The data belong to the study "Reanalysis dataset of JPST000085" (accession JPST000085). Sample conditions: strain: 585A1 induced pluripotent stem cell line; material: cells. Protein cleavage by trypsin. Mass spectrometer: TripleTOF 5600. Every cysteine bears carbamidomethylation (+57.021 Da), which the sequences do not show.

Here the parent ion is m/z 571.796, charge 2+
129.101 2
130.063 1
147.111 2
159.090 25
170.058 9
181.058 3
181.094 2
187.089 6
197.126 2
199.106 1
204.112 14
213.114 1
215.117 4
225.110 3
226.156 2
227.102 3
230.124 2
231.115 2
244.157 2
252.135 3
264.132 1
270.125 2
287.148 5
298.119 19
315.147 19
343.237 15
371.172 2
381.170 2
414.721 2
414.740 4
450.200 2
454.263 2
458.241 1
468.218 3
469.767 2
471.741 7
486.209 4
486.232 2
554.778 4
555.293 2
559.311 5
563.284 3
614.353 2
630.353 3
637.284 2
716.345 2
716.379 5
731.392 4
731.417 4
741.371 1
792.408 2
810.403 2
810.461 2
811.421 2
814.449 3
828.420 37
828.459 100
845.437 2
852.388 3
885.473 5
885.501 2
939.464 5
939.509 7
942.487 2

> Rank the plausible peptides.
1. WQPTASEPVK: 99%

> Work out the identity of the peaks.
828.459  y8
159.090  immonium W
298.119  b2-NH3
315.147  b2
343.237  y3
939.464  y9-NH3
287.148  a2
559.311  y5
731.392  y7
630.353  y6
563.284  precursor-NH3²⁺
227.102  internal EP
147.111  y1
129.101  y1-H2O
414.721  y8²⁺
454.263  y4-H2O
811.421  y8-NH3

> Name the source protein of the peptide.
Cytokine-like nuclear factor N-PAC (GLYR1, Q49A26), residues 202 to 211.

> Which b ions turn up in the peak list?
b2.